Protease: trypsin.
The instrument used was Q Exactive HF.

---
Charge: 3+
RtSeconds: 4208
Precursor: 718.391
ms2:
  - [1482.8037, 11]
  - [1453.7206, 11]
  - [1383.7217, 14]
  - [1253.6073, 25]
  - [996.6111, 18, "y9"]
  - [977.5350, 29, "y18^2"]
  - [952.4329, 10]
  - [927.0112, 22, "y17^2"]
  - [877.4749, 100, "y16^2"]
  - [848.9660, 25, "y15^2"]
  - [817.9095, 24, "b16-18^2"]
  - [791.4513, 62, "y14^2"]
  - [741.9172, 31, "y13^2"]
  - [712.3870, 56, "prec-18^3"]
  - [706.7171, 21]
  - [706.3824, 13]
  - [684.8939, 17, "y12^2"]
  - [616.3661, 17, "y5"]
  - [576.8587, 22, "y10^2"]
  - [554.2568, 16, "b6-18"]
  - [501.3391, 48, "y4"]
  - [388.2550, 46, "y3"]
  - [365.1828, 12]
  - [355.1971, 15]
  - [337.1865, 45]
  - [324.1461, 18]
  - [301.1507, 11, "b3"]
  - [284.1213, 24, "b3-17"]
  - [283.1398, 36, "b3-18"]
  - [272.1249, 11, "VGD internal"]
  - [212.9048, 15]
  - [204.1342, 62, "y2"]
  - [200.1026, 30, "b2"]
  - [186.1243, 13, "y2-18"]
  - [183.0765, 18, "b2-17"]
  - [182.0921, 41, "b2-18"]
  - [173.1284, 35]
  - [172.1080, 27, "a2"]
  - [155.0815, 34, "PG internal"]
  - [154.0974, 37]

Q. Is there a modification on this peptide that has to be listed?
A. Yes, the peptide is modified: propionylation on K18.

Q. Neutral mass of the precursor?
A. Computed: 2152.151 Da. Method: (m/z − 1.00728) × 3.

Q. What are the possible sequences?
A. QATVGDVNTDRPGLLDLK[+56.0262]GK
Confidence: 0.90

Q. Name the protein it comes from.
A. Acyl-CoA-binding protein (Dbi, P31786), residues 34 to 53.

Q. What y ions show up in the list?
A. y2, y3, y4, y5, y9, y10, y12, y13, y14, y15, y16, y17 and y18.

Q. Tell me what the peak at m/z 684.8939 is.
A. It is y12^2 at m/z 684.8939: the last 12 residues (TDRPGLLDLKGK), charge 2+.

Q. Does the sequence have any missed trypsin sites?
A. It has none.